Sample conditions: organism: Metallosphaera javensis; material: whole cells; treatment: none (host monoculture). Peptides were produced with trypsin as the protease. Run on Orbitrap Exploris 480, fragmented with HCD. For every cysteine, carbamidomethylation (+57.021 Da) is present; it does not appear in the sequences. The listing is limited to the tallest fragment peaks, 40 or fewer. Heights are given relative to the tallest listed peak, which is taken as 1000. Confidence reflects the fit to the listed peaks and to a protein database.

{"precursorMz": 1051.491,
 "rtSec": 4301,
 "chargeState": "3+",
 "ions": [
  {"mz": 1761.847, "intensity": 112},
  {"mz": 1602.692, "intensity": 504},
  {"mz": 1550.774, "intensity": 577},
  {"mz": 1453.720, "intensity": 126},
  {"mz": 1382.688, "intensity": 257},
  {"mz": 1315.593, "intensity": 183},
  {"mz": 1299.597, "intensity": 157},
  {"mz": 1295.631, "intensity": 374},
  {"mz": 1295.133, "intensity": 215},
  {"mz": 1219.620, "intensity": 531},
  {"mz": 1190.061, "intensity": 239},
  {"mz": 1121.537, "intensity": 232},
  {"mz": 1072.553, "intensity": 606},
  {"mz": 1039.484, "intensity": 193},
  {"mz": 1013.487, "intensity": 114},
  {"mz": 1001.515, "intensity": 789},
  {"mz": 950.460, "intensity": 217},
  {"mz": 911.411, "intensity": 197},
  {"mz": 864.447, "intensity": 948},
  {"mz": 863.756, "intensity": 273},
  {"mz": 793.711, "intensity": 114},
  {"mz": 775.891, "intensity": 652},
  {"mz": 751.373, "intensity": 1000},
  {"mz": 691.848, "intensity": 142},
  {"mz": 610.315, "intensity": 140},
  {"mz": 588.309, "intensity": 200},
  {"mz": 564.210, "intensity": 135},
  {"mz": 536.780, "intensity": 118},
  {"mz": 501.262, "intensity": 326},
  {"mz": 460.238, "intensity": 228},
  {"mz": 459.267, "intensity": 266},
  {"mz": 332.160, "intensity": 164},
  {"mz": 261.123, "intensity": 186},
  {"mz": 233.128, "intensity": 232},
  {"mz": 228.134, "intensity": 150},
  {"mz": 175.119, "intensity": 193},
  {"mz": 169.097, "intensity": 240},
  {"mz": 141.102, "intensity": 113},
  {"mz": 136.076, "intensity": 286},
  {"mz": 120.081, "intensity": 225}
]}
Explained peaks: y6 (751.373) | y8 (1001.515) | y13^2+ (775.891) | y9 (1072.553) | y13 (1550.774) | y10 (1219.620) | b15 (1602.692) | y23^2+ isotope (1295.631) | y8^2+ (501.262) | immonium Y (136.076) | y4 (459.267) | y11 (1382.688) | internal-PA (169.097) | y21^2+ (1190.061) | y20^2+ (1121.537) | internal-PY-28 (233.128) | immonium F (120.081) | y25^3+ (950.460) | y23^2+ (1295.133) | y5 (588.309) | b8 (911.411) | y1 (175.119) | internal-PY (261.123) | internal-PAY (332.160) | y11^2+ (691.848) | y10^2+ (610.315) | b5 (564.210) | y12 (1453.720) | y9^2+ (536.780) | internal-PA-28 (141.102)
Candidate peptides:
#1 DGMPYPLHGEAFTGEPAYFAHIYEAVNR: 99%
PTMs: none
Calculated mass: 3151.4498 Da
Cleavages seen: 14 of 27
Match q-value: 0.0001